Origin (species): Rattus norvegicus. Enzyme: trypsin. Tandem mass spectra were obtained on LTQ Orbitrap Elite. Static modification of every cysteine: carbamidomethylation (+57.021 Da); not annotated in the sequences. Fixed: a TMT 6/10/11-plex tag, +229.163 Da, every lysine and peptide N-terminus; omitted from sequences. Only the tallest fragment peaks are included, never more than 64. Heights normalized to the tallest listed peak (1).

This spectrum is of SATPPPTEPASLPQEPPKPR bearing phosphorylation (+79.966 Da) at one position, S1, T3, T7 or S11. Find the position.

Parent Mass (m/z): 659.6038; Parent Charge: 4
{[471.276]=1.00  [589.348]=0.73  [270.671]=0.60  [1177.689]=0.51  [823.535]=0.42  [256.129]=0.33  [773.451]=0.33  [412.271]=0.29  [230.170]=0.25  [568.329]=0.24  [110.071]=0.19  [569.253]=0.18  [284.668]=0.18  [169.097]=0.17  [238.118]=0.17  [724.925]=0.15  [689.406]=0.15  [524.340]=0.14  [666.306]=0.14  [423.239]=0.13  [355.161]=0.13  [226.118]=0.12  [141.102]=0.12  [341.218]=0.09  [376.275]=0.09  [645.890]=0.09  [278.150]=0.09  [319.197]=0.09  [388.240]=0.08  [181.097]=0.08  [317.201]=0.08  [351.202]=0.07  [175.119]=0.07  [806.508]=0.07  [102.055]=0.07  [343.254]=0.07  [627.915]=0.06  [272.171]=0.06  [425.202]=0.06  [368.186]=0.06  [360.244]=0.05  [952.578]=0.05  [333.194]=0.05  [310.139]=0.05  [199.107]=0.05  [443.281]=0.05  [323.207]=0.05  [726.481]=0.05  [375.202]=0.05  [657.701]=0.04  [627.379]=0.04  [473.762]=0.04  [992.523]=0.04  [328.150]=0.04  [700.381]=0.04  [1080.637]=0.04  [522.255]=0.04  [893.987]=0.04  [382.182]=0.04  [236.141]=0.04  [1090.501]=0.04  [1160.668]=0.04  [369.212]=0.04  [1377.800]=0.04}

When tested against b1 at 317.201 and b2 at 388.240, the placement at T3 holds and the placement at S1 does not. Supporting ion data: b3 at 569.253 and b4 at 666.306. Fit: T3, not T7. There is a fit between b3 at 569.253, y11++ at 724.925 and y12++ at 773.451 and T3, and none between b3 at 569.253, y11++ at 724.925 and y12++ at 773.451 and S11. With the modification at T3, the peptide reads SAT[Phospho]PPPTEPASLPQEPPKPR.

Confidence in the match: secure, 99%
Matched peaks: imm E at 102.06; internal PA-CO at 141.10; internal PA at 169.10; y1 at 175.12; internal PT-H2O at 181.10; internal PT at 199.11; internal PQ at 226.12; cleaved tag at 230.17; internal PAS-H2O at 238.12; internal PAS at 256.13; y2 at 272.17; internal PTE-H2O at 310.14; b1 at 317.20; internal PTE at 328.15; internal PQE at 355.16; a2 at 360.24; internal PASL at 369.21; b2 at 388.24; y5++ at 412.27; internal PPTE at 425.20; b3-H3PO4 at 471.28; internal PPPTE at 522.26; b4-H3PO4 at 568.33; b3 at 569.25; y8++ at 589.35; y9++ at 645.89; b4 at 666.31; y10++ at 689.41; y11++ at 724.93; y4 at 726.48; y12++ at 773.45; y5-NH3 at 806.51; y5 at 823.54; y6 at 952.58; b8-H3PO4 at 992.52; y7 at 1080.64; b8 at 1090.50; y8-NH3 at 1160.67; y8 at 1177.69; y10 at 1377.80